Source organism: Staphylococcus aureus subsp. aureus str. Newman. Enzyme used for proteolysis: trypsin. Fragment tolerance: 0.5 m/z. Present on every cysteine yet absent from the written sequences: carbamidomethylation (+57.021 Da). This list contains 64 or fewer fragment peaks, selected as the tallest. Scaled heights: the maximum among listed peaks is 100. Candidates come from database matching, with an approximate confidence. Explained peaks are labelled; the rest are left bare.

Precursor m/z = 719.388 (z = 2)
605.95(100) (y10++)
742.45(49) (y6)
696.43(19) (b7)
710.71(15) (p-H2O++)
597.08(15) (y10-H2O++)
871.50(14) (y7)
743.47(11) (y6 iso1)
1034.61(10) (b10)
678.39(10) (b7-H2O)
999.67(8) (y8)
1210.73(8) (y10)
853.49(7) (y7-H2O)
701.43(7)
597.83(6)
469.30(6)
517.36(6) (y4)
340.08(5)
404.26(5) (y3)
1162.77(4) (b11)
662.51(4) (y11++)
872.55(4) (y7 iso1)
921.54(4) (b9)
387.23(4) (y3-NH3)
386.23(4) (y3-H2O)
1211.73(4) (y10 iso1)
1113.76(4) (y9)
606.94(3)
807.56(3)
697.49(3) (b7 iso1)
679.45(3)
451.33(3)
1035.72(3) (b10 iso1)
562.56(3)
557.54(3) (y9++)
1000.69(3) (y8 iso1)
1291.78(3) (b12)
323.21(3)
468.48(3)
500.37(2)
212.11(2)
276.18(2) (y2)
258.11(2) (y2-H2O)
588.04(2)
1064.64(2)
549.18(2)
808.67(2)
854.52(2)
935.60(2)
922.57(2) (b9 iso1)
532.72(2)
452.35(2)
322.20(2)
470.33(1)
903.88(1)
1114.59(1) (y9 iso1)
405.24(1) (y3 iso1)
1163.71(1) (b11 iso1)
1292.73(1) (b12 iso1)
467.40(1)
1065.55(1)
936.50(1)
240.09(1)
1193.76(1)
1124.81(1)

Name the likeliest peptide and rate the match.
GGLPNKEPQIQEK
Posterior probability: 0.99
Not ruled out: -

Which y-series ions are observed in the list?
y2, y3, y4, y6, y7, y8, y9, y10 and y11.

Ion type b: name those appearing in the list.
b7, b9, b10, b11 and b12.

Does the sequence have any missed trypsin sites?
Missed after K6; count 1.

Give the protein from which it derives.
Isoleucine--tRNA ligase (ileS, A6QG93), residues 18 to 30.